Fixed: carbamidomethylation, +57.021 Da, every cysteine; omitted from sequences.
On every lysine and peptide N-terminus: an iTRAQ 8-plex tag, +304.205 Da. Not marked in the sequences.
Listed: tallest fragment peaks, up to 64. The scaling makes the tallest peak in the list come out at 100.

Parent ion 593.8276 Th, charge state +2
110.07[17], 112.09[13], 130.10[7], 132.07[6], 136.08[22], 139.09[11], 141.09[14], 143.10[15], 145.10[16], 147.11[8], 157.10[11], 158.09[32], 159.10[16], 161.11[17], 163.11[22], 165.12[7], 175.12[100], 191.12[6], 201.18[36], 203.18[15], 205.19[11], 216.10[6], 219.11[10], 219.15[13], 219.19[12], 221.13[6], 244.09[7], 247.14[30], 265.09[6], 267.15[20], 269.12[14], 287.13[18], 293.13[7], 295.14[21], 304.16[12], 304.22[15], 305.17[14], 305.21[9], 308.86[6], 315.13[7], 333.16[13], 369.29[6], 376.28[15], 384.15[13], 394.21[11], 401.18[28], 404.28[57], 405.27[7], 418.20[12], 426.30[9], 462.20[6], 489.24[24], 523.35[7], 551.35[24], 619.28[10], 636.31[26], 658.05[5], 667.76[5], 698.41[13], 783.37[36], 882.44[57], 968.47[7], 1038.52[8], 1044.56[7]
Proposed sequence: VFFANER (99%)
Elemental formula: C48[13C]7H83N14[15N]O14; Error: -3.6 ppm; Explained intensity: 45%; Bond coverage: 6 of 6; Neutral mass: 1185.641 Da
Fragment ions:
110.07[17] = ?, 112.09[13] = immonium R-NH3, 130.10[7] = ?, 132.07[6] = ?, 136.08[22] = ?, 139.09[11] = ?, 141.09[14] = ?, 143.10[15] = ?, 145.10[16] = ?, 147.11[8] = ?, 157.10[11] = ?, 158.09[32] = y1-NH3, 159.10[16] = ?, 161.11[17] = ?, 163.11[22] = ?, 165.12[7] = ?, 175.12[100] = y1, 191.12[6] = ?, 201.18[36] = ?, 203.18[15] = ?, 205.19[11] = ?, 216.10[6] = ?, 219.11[10] = ?, 219.15[13] = ?, 219.19[12] = ?, 221.13[6] = ?, 244.09[7] = ?, 247.14[30] = ?, 265.09[6] = ?, 267.15[20] = ?, 269.12[14] = ?, 287.13[18] = y2-NH3, 293.13[7] = ?, 295.14[21] = ?, 304.16[12] = y2, 304.22[15] = ?, 305.17[14] = ?, 305.21[9] = intact tag, 308.86[6] = ?, 315.13[7] = int(ANE), 333.16[13] = int(FAN), 369.29[6] = ?, 376.28[15] = a1, 384.15[13] = ?, 394.21[11] = ?, 401.18[28] = y3-NH3, 404.28[57] = b1, 405.27[7] = b1 iso1, 418.20[12] = y3, 426.30[9] = ?, 462.20[6] = int(FANE), 489.24[24] = y4, 523.35[7] = a2, 551.35[24] = b2, 619.28[10] = y5-NH3, 636.31[26] = y5, 658.05[5] = ?, 667.76[5] = ?, 698.41[13] = b3, 783.37[36] = y6, 882.44[57] = ?, 968.47[7] = ?, 1038.52[8] = ?, 1044.56[7] = ?

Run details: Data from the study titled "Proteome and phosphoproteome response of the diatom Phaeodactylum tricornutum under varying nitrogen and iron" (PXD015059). Organism of origin: Phaeodactylum tricornutum. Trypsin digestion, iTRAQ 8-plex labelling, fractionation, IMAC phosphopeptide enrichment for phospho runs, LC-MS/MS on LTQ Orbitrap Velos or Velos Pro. Instrument of acquisition: LTQ Orbitrap Velos.